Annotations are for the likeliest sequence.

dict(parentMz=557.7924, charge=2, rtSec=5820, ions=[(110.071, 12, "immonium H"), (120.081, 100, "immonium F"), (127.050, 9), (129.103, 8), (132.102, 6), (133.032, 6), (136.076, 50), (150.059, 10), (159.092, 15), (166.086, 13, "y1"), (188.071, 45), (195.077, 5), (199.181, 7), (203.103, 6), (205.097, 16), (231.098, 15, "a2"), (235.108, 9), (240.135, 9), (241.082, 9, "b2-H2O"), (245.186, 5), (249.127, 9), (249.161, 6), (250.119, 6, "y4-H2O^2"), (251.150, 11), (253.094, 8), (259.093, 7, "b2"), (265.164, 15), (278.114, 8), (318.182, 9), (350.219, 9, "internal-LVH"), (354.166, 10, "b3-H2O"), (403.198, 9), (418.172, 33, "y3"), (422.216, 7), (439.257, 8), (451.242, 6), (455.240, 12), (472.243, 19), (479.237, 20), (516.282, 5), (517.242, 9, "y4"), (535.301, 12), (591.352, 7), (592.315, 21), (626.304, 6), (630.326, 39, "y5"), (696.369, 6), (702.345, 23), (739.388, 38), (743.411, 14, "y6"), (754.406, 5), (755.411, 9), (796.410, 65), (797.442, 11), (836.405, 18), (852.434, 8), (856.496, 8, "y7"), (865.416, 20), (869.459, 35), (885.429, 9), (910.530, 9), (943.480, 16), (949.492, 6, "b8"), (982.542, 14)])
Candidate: EELILVHDF (very high)
Modified residues: none
Chemical formula: C52H79N11O16
Theoretical neutral mass: 1113.5706 Da
Precursor mass error: -0.3 ppm
Bonds covered: 6 of 8
From protein: Ankyrin repeat domain-containing protein SOWAHD (SOWAHD, A6NJG2)
Neutral mass: 1113.570 Da
Residues whose order the peaks leave open: H7-D8
Further peaks fit a co-eluting peptide: GDFGGNLHIW, 2+, precursor 558.27. Ions: 205.097 is y1; 318.182 is y2; 455.240 is y3; 739.388 is y6; 796.410 is y7; 943.480 is y8

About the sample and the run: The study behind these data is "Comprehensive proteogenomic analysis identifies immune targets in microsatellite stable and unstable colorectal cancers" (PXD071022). Organism of origin: Homo sapiens. The sample: material: primary tumor tissue (sigmoid colon); clinical group: colon adenocarcinoma; extract: HLA class I peptides (W6/32 immunoprecipitation). A protease was not used on the sample before the peptides were measured. Acquired on Orbitrap Ascend.